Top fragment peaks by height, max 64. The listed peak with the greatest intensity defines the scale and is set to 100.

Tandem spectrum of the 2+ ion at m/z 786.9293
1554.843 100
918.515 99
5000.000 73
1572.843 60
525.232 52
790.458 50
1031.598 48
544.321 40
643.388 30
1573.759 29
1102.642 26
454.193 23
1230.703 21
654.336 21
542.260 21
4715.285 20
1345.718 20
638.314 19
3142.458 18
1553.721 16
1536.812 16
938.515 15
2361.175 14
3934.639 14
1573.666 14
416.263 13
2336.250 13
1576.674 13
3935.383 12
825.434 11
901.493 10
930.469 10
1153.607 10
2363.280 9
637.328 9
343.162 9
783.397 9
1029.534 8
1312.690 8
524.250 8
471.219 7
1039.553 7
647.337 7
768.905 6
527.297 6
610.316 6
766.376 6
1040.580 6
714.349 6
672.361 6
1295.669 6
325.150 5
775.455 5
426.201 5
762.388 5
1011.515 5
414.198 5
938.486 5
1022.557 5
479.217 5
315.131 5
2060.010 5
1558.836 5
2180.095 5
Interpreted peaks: 416.263 [y3], 544.321 [y4], 643.388 [y5], 790.458 [y6], 918.515 [y7], 1031.598 [y8], 1102.642 [y9], 1230.703 [y10], 1345.718 [y11], 343.162 [b3], 471.219 [b4], 542.260 [b5], 783.397 [b7], 930.469 [b8], 1029.534 [b9], 527.297 [y4-NH3], 901.493 [y7-NH3], 325.150 [b3-H2O], 454.193 [b4-NH3], 524.250 [b5-H2O], 525.232 [b5-NH3], 637.328 [b6-H2O], 638.314 [b6-NH3], 766.376 [b7-NH3], 1011.515 [b9-H2O], 1572.843 [prec], 315.131 [int(DQA)], 414.198 [int(VDQA)]
Suggested sequence: QVDQAIQFVQQIR
Match confidence: 0.99
Mods: none; Elemental formula: C69H113N21O21; Explained intensity: 55%; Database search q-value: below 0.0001

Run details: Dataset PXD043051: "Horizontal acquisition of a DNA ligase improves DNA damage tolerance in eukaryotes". Sample organism: Adineta vaga. Conditions of this sample: material: whole animal soluble protein extract. Protein digestion was performed with trypsin. These spectra were measured on timsTOF Pro.